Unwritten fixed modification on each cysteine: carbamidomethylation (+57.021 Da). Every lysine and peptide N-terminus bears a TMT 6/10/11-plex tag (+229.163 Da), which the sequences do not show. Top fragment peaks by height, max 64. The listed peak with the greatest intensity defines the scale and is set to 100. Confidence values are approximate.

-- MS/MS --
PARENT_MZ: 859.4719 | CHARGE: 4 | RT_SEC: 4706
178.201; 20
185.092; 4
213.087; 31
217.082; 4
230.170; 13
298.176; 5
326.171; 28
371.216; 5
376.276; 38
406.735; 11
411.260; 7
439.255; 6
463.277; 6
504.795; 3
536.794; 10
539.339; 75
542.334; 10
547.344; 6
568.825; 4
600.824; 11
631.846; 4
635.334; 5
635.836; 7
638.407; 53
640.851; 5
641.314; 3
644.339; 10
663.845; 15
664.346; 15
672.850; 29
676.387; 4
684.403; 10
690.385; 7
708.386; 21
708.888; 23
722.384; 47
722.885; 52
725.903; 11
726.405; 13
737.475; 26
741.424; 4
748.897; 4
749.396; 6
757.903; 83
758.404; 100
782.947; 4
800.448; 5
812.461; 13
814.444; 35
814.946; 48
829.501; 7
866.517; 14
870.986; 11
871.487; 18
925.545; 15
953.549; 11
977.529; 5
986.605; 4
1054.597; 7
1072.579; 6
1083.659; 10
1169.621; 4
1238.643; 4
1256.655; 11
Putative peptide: GLFHGAIM[Oxidation]QSGVALLPDLISDTSEVVYK
Certainty: 99%
Modifications: oxidation on M8
Chemical formula: C150[13C]8H254N34[15N]2O46S
Precursor mass error: +0.4 ppm
Taxon: Mus musculus
Neutral mass: 3433.858 Da
Fragment matches: 185.092: internal PD-CO | 213.087: internal PD | 217.082: internal DT | 230.170: cleaved tag | 326.171: internal LPD | 371.216: b5 2+ | 376.276: y1 | 406.735: b6 2+ | 439.255: internal LLPD | 463.277: b7 2+ | 536.794: b8 2+ | 539.339: y2 | 547.344: b3 | 600.824: b9 2+ | 635.334: b10-H2O 2+ | 635.836: b10-H2O 2+ iso1 | 638.407: y3 | 641.314: internal PDLISD | 644.339: b10 2+ | 663.845: b11-H2O 2+ | 664.346: b11-H2O 2+ iso1 | 672.850: b11 2+ | 684.403: b4 | 722.384: b12 2+ | 722.885: y25 4+ | 737.475: y4 | 741.424: b5 | 748.897: b13-H2O 2+ | 749.396: b13-NH3 2+ | 757.903: b13 2+ | 758.404: b13 2+ iso1 | 812.461: b6 | 814.444: b14 2+ | 814.946: b14 2+ iso1 | 866.517: y5 | 870.986: b15 2+ | 871.487: b15 2+ iso1 | 925.545: b7 | 953.549: y6 | 1054.597: y7 | 1072.579: b8 | 1169.621: y8 | 1238.643: y9-H2O | 1256.655: y9

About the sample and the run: The sample derives from Mus musculus. Experimental condition: run type: fraction series; material: liver; genotype: Hlcs floxed; time: 24 h fasted; tmt mix: eGFP-injected control and iCre-injected Hlcs liver knockout; fraction: 12. Proteins were cut into peptides with trypsin. MS2 spectra: HCD, acquired on Orbitrap Fusion Lumos.